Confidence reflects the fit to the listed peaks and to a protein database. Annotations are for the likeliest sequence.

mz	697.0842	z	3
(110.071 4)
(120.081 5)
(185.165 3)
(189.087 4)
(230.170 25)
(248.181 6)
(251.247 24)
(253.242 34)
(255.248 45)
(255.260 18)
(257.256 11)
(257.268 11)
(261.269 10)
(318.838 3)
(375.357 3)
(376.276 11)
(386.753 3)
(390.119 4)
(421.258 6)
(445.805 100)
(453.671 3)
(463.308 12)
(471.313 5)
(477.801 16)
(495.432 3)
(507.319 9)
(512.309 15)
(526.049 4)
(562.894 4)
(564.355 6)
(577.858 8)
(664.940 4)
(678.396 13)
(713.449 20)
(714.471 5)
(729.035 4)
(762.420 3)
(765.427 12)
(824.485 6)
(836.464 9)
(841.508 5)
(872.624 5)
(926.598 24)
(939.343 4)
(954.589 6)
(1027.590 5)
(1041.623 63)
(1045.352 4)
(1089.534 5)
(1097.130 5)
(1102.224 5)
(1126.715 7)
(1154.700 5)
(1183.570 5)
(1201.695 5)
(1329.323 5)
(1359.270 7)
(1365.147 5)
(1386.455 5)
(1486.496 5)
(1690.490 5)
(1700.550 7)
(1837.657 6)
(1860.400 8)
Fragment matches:
ion	m/z
y1	376.276
y2	463.308
y3	564.355
y5	678.396
y6	765.427
y7	836.464
b4	713.449
b6	841.508
b6(2+)	421.258
b7	954.589
b7(2+)	477.801
b8	1041.623
b9	1154.700
b9(2+)	577.858
b6-17	824.485
b8-18(2+)	512.309
a7	926.598
a9	1126.715
intact tag	230.170
Ranking:
#1 (tmt)-RLVDAGLSLVASGGTSK(tmt) (prob. 0.99)
Modified residues: a TMT 6/10/11-plex tag on the N-terminus and a TMT 6/10/11-plex tag on K17 | Monoisotopic mass: 2088.2308 Da | Share of listed intensity explained: 38% | Bonds covered: 11 of 16

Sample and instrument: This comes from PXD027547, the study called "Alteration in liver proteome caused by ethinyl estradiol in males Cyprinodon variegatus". Species sampled: Cyprinodon variegatus. The sample: run type: fraction series; material: liver; sex: male; TMT mix: 5 ethinyl estradiol 100 ng/L pools and 5 solvent control (DMSO) pools; time: 7 days exposure. Proteins were proteolysed with trypsin. Data were collected on LTQ Orbitrap Elite.